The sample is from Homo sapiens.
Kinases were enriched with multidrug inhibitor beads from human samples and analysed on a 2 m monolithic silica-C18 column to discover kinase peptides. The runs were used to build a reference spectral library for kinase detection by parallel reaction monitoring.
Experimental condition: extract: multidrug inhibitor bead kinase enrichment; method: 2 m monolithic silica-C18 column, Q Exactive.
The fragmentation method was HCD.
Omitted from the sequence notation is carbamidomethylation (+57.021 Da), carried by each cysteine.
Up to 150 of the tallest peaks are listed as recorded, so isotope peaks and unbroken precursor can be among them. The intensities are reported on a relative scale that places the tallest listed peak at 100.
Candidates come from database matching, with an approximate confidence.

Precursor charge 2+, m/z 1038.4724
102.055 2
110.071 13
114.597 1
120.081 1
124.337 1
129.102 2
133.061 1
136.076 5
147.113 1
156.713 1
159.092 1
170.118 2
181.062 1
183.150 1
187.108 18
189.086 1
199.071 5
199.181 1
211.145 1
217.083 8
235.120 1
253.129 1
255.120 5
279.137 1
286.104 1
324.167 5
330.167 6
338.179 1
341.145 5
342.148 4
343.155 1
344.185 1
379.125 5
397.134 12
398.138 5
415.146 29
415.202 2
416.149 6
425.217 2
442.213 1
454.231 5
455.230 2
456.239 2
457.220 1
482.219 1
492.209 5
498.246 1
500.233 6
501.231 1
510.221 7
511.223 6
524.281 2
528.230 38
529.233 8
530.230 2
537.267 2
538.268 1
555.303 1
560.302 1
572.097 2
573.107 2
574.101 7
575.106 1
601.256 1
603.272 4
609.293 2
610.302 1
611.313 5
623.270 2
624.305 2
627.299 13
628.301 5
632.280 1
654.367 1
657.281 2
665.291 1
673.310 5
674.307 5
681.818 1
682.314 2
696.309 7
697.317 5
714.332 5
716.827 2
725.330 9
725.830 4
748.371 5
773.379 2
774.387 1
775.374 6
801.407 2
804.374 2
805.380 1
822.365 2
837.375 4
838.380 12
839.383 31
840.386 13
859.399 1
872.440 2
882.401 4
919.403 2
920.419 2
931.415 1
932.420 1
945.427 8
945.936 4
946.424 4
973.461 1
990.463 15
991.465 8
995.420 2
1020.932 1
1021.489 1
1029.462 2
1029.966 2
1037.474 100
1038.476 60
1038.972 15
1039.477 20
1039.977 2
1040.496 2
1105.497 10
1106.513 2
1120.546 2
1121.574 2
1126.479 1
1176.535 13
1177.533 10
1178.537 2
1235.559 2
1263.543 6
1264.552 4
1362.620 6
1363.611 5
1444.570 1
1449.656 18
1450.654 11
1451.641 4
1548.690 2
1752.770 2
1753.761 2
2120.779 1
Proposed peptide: (pyro)-QSSELVSWADGGQHSSIHPA
Estimated confidence: 0.99
PTMs: cyclisation to pyroglutamate on the N-terminus
Calculated monoisotopic mass: 2074.9344 Da
Explained intensity: 58%
Protein's organism: Homo sapiens
Observed mass: 2074.930 Da
Peak identities: 1038.476 -> parent++, 528.230 -> b(5), 415.146 -> b(4), 1039.477 -> parent++ M+2, 1449.656 -> y(14), 187.108 -> y(2), 990.463 -> y(10), 1038.972 -> parent++ M+1, 1176.535 -> y(12), 627.299 -> b(6), 110.071 -> H immonium, 397.134 -> b(4)-H2O, 1450.654 -> y(14) M+1, 1105.497 -> y(11), 1177.533 -> y(12) M+1, 725.330 -> y(14)++, 217.083 -> int(SE), 529.233 -> b(5) M+1, 991.465 -> y(10) M+1, 945.427 -> b(18)++, 696.309 -> b(7)-H2O, 510.221 -> b(5)-H2O, 500.233 -> a(5), 1362.620 -> y(13), 330.167 -> int(SEL), 416.149 -> b(4) M+1, 697.317 -> b(7)-H2O M+1, 714.332 -> b(7), 611.313 -> y(6), 199.071 -> b(2), 628.301 -> b(6) M+1, 673.310 -> y(13)-NH3++, 324.167 -> y(3), 748.371 -> y(7), 398.138 -> b(4)-H2O M+1, 725.830 -> y(14)++ M+1, 882.401 -> b(8)-H2O, 945.936 -> b(18)++ M+1, 1029.966 -> parent-H2O++ M+1, 1039.977 -> parent++ M+3, 1029.462 -> parent-H2O++, 682.314 -> y(13)++ M+1, 1752.770 -> b(17), 524.281 -> y(5), 1753.761 -> b(17) M+1, 425.217 -> int(HSSI), 1178.537 -> y(12) M+2, 102.055 -> E immonium, 609.293 -> b(6)-H2O, 716.827 -> y(14)-NH3++, 235.120 -> int(HP), 1126.479 -> b(11)-NH3, 286.104 -> b(3), 973.461 -> y(10)-NH3, 610.302 -> b(6)-H2O M+1, 501.231 -> a(5) M+1, 681.818 -> y(13)++, 159.092 -> W immonium, 859.399 -> y(8)-NH3, 189.086 -> int(SE-CO), 181.062 -> b(2)-H2O